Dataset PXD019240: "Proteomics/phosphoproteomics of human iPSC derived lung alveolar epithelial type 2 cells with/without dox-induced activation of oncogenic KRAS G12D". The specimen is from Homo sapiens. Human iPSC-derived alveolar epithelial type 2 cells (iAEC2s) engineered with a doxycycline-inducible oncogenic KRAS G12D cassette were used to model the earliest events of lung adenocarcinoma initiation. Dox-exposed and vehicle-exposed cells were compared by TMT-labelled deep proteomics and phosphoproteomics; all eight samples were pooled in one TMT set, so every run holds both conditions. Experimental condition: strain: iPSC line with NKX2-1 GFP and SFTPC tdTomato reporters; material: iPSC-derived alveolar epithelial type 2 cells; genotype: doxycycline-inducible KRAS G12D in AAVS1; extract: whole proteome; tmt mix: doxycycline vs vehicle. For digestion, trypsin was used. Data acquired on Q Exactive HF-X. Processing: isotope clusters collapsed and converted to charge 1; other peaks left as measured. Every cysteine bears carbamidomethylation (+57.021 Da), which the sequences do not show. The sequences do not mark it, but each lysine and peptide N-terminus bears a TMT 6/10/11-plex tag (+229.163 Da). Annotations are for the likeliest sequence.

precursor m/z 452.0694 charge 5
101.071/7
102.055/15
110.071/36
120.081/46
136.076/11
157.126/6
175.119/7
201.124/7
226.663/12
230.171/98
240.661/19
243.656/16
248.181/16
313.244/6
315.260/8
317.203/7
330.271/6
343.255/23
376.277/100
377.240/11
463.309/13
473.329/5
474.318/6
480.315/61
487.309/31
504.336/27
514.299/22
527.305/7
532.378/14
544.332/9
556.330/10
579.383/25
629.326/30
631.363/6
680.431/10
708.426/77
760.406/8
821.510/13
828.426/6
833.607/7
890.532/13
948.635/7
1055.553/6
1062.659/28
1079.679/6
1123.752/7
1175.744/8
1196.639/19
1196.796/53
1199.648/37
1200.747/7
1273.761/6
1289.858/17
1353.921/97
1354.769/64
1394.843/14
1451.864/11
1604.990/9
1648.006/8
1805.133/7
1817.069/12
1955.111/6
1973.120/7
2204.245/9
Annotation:
| m/z | ion |
|---|---|
| 376.277 | y(1) |
| 504.336 | y(2) |
| 343.255 | b(1) |
| 480.315 | b(2) |
| 240.661 | b(2)²⁺ |
| 579.383 | b(3) |
| 708.426 | b(4) |
| 821.510 | b(5) |
| 1394.843 | b(8) |
| 1451.864 | b(9) |
| 487.309 | y(2)-NH3 |
| 890.532 | b(6)-H2O |
| 315.260 | a(1) |
| 680.431 | a(4) |
| 544.332 | int(EKG) |
| 631.363 | int(SEKG) |
| 101.071 | imm. Q |
| 102.055 | imm. E |
| 110.071 | imm. H |
| 230.171 | cleaved tag |
Interpretation: IHVELSEKGEATQK
Confidence: 99%
Intensity explained: 46%
Taxon: Homo sapiens
Observed mass: 2255.311 Da